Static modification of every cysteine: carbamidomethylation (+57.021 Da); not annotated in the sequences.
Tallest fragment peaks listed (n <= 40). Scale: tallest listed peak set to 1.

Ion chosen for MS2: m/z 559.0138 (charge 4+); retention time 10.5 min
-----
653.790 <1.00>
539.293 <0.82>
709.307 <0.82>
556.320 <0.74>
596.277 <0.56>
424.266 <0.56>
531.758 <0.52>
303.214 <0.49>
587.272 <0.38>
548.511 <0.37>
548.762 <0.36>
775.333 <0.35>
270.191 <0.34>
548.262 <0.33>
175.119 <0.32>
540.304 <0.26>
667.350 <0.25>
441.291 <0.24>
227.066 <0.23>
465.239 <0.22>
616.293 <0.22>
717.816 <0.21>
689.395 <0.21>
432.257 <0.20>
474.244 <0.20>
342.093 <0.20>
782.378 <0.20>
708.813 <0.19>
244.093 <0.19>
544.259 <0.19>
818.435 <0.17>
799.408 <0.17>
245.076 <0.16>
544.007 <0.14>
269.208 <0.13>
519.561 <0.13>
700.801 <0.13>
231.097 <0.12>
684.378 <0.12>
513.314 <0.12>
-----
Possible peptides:
1) [Carbamyl]-RLKDQDQDEDEEEKEKR 99%
Mods: carbamylation on the N-terminus | Molecular formula: C88H145N29O39 | Precursor mass error: +0.3 ppm | Cleavages seen: 13 of 16 | Protein match: General transcription factor IIF subunit 1 (GTF2F1, P35269) | Protein positions: 181-197 | Taxon: Homo sapiens
Peak labels: 175.119 y1, 227.066 internal-DE-H2O, 244.093 internal-DQ, 245.076 internal-DE, 303.214 y2, 424.266 b3-NH3, 432.257 y3, 441.291 b3, 465.239 y7-H2O^2, 474.244 y7^2, 531.758 y8^2, 539.293 b4-NH3, 556.320 b4, 587.272 y9-H2O^2, 596.277 y9^2, 653.790 y10^2, 667.350 b5-NH3, 684.378 b5, 689.395 y5, 708.813 y11-H2O^2, 709.307 y11-NH3^2, 717.816 y11^2, 775.333 y12^2, 782.378 b6-NH3, 799.408 b6, 818.435 y6

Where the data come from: The specimen is from Homo sapiens. Sample details: strain: LoVo. Enzymatic digestion was performed using trypsin. MS2 fragmentation method: HCD.